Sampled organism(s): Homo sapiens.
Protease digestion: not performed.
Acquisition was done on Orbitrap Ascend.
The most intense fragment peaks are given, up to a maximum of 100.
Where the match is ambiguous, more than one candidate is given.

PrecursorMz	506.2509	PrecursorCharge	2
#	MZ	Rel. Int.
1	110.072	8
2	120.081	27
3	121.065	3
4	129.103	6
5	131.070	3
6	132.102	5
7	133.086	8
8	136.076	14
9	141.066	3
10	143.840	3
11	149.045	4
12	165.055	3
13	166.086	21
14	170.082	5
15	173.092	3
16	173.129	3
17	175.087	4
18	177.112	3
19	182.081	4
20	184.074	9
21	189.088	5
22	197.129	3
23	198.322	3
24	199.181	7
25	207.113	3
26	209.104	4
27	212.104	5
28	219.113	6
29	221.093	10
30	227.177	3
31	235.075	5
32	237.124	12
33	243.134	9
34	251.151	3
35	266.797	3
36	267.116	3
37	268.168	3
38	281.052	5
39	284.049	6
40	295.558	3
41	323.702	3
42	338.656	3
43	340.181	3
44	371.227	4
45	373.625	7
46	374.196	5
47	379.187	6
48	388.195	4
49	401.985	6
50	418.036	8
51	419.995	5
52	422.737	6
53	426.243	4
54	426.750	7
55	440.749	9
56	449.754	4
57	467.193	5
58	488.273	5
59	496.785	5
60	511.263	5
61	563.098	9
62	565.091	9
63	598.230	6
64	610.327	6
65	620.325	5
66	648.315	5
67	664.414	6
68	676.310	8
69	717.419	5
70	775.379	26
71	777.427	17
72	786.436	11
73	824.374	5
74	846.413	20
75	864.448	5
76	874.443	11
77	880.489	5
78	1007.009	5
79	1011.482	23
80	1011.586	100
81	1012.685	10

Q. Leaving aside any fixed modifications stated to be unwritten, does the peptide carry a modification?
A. Yes, it carries oxidation on M1.

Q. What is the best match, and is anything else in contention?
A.
1. M(+15.99)SADRVVAF | 99%

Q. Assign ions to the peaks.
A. y1 (166.086); y2 (237.124); y7 (777.427); y8 (864.448); b2 (235.075); b6 (676.310); b6²⁺ (338.656); b7 (775.379); b7²⁺ (388.195); b8 (846.413); y2-H2O (219.113); b7-H2O²⁺ (379.187); a6 (648.315); Imm-F (120.081)

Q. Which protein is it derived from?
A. COUP transcription factor 2 (NR2F2, P24468), residues 280 to 288; number of other genes with the same peptide: 1.

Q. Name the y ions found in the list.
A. y1, y2, y7 and y8.